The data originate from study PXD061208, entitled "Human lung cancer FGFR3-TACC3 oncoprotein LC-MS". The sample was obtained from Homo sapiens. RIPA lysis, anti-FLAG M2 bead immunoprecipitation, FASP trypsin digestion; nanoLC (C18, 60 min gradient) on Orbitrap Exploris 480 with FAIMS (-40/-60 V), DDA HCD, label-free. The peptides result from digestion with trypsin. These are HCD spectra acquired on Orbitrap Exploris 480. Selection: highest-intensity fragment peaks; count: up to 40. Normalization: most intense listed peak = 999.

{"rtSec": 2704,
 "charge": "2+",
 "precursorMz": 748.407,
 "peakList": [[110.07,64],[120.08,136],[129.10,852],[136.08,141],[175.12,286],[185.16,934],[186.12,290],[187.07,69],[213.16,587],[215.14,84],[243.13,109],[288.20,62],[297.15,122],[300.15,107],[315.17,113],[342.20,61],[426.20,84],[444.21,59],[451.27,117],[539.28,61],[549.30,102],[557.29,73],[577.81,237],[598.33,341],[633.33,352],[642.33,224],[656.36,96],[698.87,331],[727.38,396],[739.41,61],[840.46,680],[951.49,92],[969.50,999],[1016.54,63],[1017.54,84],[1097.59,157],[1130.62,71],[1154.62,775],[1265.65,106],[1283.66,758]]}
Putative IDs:
1. VLEGKELEFYLR (99%)
Mods: none | Formula: C70H110N16O20 | Matched intensity: 87% | Precursor neutral mass: 1494.799 Da | Cleavage: one end was not made by the enzyme | Residues whose order the peaks leave open: none
Explained peaks:
ion	m/z
y1	175.12
y2	288.20
y3	451.27
y4	598.33
y5	727.38
y6	840.46
y7	969.50
y8	1097.59
y8++	549.30
y9	1154.62
y9++	577.81
y10	1283.66
y10++	642.33
y11++	698.87
b2	213.16
b3	342.20
b6	656.36
y7-H2O	951.49
y10-H2O	1265.65
y10-H2O++	633.33
a2	185.16
parent-H2O++	739.41
int GK	186.12
int EG	187.07
int LE-CO	215.14
int LE	243.13
int EGK-H2O	297.15
int LEG	300.15
int EGK	315.17
int EGKE	444.21
F immonium	120.08
Y immonium	136.08